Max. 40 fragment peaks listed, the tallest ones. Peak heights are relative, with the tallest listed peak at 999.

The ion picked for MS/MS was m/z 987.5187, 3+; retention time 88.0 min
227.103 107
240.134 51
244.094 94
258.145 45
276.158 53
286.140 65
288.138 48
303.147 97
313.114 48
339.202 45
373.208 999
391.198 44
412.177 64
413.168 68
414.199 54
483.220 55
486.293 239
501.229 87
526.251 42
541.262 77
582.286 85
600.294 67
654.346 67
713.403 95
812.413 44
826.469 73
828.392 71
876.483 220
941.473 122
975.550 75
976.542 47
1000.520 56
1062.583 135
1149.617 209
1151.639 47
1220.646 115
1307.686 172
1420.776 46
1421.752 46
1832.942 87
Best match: AVDQSVLLMK[+43.0058]PDAELSASSVYNLLPEK (prob. 0.90)
PTMs: carbamylation on K10
Error: +4.4 ppm
Cleavages seen: 16 of 26
Protein: Alpha-2-macroglobulin (A2M, P01023)
Taxon: Homo sapiens
Interpreted peaks:
227.103 → int. PE
244.094 → int. DQ
258.145 → a3
276.158 → y2
286.140 → b3
303.147 → int. MK[+43.0058]
373.208 → y3
391.198 → int. YNL
413.168 → int. PDAE
414.199 → b4
483.220 → b5-H2O
486.293 → y4
501.229 → b5
526.251 → int. PDAEL
582.286 → b6-H2O
600.294 → b6
654.346 → y12++
826.469 → b8
876.483 → y7
941.473 → b18-NH3++
975.550 → y8
1062.583 → y9
1149.617 → y10
1220.646 → y11
1307.686 → y12
1420.776 → y13
1832.942 → y17

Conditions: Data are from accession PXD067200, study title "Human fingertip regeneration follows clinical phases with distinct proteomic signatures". Taxon: Homo sapiens. Human fingertip amputations were treated with a silicone finger cap with a reservoir from which wound fluid was collected at regular intervals during regeneration. Wound fluid proteomes were profiled by gel-based LC-MS/MS to characterize four clinically defined regeneration phases (coagulation, hypergranulation, proliferation, epithelialization). Each wound fluid sample was separated on a gel and cut into several regions that were measured separately. Conditions of this sample: material: wound fluid; clinical group: fingertip amputation wound; treatment: silicone finger cap. Enzyme used for proteolysis: trypsin. Spectrometer: Q Exactive HF.